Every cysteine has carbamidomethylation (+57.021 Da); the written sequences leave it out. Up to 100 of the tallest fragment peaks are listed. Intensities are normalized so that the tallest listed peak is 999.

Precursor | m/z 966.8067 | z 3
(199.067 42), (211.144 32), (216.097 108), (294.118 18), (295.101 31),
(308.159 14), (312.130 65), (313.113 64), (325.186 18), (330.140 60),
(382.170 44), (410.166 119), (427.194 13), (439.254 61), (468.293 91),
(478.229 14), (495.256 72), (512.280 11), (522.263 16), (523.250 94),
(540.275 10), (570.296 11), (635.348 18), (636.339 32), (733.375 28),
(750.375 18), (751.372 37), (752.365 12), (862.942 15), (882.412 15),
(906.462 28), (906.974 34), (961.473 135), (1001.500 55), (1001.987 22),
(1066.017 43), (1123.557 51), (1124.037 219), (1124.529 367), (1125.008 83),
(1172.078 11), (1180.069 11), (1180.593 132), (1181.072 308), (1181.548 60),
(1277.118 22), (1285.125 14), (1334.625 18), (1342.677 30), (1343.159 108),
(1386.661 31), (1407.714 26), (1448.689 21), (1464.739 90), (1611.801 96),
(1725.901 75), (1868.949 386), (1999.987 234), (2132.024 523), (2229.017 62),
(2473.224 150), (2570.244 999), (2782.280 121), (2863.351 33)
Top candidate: QSNPLLDMMGSLFGGGGGGGGAGAAGGRPPVR, 90%
Modified residues: none | Formula: C121H196N40O39S2 | Explained intensity: 31% | Organism: Sordaria macrospora | Neutral mass: 2897.398 Da | Order taken from the database: Q1-S2, L6-D7, G15-R28, P29-R32
Assigned peaks:
| m/z | ion |
|---|---|
| 468.29 | y4 |
| 1407.71 | y18 |
| 1464.74 | y19 |
| 1611.80 | y20 |
| 862.94 | y21^2 |
| 906.46 | y22^2 |
| 1868.95 | y23 |
| 1999.99 | y24 |
| 1066.02 | y25^2 |
| 1180.07 | y27^2 |
| 1285.13 | y29^2 |
| 216.10 | b2 |
| 330.14 | b3 |
| 427.19 | b4 |
| 540.28 | b5 |
| 2229.02 | y26-17 |
| 312.13 | b3-18 |
| 313.11 | b3-17 |
| 410.17 | b4-17 |
| 522.26 | b5-18 |
| 523.25 | b5-17 |
| 635.35 | b6-18 |
| 636.34 | b6-17 |
| 750.38 | b7-18 |
| 512.28 | a5 |
| 325.19 | int. NPL |
| 439.25 | int. PLLD |
| 570.30 | int. PLLDM |

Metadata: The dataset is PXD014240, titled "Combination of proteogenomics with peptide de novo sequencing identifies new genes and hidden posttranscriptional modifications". Material from Sordaria macrospora was analysed. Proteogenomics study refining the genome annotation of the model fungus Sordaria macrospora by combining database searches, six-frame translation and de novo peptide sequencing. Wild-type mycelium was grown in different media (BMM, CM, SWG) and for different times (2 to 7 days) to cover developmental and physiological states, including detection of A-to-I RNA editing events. The sample: strain: R19027 (wild type); genotype: wild type; genome: PRJNA391581; material: mycelium; time: 7 days; medium: BMM liquid medium; method: trypsin digestion, pH 8. Proteins were cut into peptides with trypsin.